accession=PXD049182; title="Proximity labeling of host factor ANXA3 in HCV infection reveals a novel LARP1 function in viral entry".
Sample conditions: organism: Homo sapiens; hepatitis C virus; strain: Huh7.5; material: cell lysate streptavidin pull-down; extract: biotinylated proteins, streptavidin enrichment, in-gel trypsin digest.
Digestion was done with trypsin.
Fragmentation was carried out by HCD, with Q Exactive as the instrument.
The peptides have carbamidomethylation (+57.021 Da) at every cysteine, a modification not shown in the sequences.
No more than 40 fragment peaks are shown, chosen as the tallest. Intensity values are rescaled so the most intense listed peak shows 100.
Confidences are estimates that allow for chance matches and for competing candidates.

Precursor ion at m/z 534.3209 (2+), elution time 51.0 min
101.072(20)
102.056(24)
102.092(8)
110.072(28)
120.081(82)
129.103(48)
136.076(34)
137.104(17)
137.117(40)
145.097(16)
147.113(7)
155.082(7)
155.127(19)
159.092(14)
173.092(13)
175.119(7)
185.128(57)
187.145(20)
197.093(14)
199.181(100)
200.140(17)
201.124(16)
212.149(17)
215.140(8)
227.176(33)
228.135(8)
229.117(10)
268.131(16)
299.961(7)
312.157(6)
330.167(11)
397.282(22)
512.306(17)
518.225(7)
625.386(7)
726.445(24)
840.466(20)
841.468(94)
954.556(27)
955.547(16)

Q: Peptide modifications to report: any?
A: Yes, it is modified: a heavy SILAC label on R9.

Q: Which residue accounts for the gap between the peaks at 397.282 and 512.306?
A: Spacing 115.024 -> aspartate (D), residue mass 115.027.

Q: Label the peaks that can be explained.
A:
* 185.128 = y1
* 199.181 = a2
* 227.176 = b2
* 312.157 = LDT-H2O internal
* 330.167 = LDT internal
* 397.282 = y3
* 512.306 = y4
* 625.386 = y5
* 726.445 = y6
* 841.468 = y7
* 954.556 = y8

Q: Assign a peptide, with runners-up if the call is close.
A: ILDTIDIVR(+10.01) (prob. 99%)

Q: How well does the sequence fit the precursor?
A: m/z calculated: 534.3204. Resulting error: +1.0 ppm.

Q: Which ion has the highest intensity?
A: That peak, m/z 199.181, is a2: the first 2 residues (IL), charge 1+, minus CO.

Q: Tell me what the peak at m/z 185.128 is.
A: Ion: y1. m/z: 185.128. Corresponds to the last residue (R), charge 1+.

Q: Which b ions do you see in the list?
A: b2.